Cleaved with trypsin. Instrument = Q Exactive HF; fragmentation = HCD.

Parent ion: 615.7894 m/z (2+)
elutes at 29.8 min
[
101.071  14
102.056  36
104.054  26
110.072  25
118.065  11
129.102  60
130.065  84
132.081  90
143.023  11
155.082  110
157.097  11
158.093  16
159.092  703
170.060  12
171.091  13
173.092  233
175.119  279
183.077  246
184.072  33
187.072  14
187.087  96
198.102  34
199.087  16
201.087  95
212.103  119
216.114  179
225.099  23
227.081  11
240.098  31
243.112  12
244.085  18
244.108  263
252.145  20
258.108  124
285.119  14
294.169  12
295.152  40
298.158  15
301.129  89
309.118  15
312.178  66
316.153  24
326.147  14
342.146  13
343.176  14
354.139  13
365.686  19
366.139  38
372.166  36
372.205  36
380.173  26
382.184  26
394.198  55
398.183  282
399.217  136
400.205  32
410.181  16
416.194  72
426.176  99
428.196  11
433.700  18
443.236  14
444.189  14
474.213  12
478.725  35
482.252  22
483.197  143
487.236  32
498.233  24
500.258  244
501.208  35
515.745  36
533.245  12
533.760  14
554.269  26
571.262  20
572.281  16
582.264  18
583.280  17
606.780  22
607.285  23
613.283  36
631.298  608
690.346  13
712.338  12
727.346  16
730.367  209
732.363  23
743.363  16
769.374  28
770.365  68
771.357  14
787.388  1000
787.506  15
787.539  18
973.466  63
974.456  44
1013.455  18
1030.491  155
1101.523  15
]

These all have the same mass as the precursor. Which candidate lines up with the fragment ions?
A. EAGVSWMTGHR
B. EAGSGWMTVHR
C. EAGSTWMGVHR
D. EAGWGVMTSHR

D, i.e. EAGWGVMTSHR.

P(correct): 0.99
Labelled peaks:
787.388	y7
159.092	imm. W
631.298	y5
175.119	y1
244.108	int. GW
183.077	b2-H2O
500.258	y4
173.092	a2
730.367	y6
216.114	int. GW-CO
1030.491	y9
483.197	b5-H2O
258.108	b3
426.176	b4-H2O
201.087	b2
301.129	int. GWG
416.194	a4
770.365	y7-NH3
312.178	y2
973.466	y8
129.102	int. GV-CO
394.198	y7^2
295.152	y2-NH3
613.283	y5-H2O
515.745	y9^2
102.056	a1
372.166	int. AGWG
501.208	b5
478.725	y8-NH3^2
487.236	y8^2
240.098	b3-H2O
769.374	y7-H2O
382.184	y3-NH3
104.054	imm. M
110.072	imm. H
316.153	y5^2
225.099	int. SH
607.285	p-H2O^2 iso1
482.252	y4-H2O
606.780	p-H2O^2
365.686	y6^2
582.264	b6-H2O
1013.455	y9-NH3
158.093	y1-NH3
1101.523	y10
343.176	int. WGV
326.147	int. TSH
444.189	b4
294.169	y2-H2O
157.097	int. GV